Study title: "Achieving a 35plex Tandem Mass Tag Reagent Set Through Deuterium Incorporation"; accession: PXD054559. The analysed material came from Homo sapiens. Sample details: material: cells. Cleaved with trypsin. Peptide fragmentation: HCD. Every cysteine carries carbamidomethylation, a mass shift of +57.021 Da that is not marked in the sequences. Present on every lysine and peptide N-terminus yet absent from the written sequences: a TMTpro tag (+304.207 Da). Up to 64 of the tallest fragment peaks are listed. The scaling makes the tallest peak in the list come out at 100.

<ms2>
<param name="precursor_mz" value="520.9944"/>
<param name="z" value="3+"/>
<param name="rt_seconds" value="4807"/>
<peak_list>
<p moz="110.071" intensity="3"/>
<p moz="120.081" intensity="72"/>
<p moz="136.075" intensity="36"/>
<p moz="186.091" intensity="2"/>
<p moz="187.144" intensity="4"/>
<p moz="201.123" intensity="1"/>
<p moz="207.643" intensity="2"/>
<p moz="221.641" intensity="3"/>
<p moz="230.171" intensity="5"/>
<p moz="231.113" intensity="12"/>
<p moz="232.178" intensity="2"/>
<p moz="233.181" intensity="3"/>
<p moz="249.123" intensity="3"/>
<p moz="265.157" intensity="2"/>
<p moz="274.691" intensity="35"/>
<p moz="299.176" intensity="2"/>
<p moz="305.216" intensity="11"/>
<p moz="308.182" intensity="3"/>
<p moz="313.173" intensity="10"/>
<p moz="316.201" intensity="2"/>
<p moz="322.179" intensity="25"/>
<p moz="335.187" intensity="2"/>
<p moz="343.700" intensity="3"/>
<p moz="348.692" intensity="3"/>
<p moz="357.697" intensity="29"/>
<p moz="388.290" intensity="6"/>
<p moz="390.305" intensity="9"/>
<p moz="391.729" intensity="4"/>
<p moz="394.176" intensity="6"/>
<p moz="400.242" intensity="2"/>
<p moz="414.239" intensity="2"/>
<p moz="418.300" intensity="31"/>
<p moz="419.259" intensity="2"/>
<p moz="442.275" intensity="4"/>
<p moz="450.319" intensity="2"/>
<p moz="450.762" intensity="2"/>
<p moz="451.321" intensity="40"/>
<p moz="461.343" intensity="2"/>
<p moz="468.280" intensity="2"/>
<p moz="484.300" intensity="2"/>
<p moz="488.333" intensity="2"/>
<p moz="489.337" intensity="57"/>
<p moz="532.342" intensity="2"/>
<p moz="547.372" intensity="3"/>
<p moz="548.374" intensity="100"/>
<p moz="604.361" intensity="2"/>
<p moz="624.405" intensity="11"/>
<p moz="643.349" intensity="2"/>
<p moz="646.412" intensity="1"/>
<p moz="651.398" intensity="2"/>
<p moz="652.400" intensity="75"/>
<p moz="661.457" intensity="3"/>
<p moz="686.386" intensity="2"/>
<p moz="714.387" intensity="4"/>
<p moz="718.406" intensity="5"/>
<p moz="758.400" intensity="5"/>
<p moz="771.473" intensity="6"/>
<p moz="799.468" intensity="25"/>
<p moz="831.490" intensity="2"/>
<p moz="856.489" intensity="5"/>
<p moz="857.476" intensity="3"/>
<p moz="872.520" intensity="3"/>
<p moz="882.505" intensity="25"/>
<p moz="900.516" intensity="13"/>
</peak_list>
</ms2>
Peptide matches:
  IAYFTLPK - 0.99
Modifications: only the fixed ones
Precursor mass error: +2.6 ppm
From protein: Regulator of nonsense transcripts 1 (UPF1, Q92900)
Position in protein: 342-349
Explained peaks:
- y2, 548.374
- b3, 652.400
- Imm-F, 120.081
- b2, 489.337
- y1, 451.321
- Imm-Y, 136.075
- y2 2+, 274.691
- b1, 418.300
- b4, 799.468
- b5-H2O, 882.505
- b5, 900.516
- int(FT-H2O), 231.113
- cleaved tag, 305.216
- a3, 624.405
- a1, 390.305
- a4, 771.473
- y3, 661.457
- a5, 872.520
- int(FT), 249.123
- a2, 461.343